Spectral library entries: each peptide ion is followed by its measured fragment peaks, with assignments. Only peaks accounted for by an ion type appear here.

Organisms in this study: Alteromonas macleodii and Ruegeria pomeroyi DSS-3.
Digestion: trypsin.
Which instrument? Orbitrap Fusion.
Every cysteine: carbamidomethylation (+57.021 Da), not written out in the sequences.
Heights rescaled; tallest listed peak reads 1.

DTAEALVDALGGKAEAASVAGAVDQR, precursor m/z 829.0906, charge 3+
(175.119 0.22) (y1), (199.071 0.21) (b2-H2O), (201.087 0.25) (int AE), (270.108 0.29) (b3-H2O), (272.124 0.25) (int AEA)
(303.177 1.00) (y2), (417.161 0.16) (b4), (488.199 0.28) (b5), (517.272 0.11) (y4), (601.282 0.27) (b6)
(645.331 0.84) (y6), (700.350 0.15) (b7), (716.367 0.89) (y7), (815.439 0.18) (y8), (973.506 0.16) (y10)
(1044.537 0.24) (y11), (1173.584 0.11) (y12), (1244.625 0.14) (y13)
Estimated confidence: 0.99

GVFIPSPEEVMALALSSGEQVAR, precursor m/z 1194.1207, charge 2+
(157.096 0.04) (b2), (175.118 0.05) (y1), (227.101 0.06) (int PE), (304.165 0.92) (b3), (356.144 0.19) (int PEE)
(389.255 0.06) (a4), (417.248 0.05) (b4), (455.212 0.05) (int PEEV), (540.230 0.06) (int PSPEE), (639.297 0.08) (int PSPEEV)
(659.343 0.06) (y6), (746.371 0.06) (y7), (946.503 0.13) (y9), (1017.529 0.26) (y10), (1130.622 0.07) (y11)
(1201.651 0.24) (y12), (1431.760 0.08) (y14), (1786.892 0.23) (y17), (1970.986 1.00) (y19)
Estimated confidence: 0.99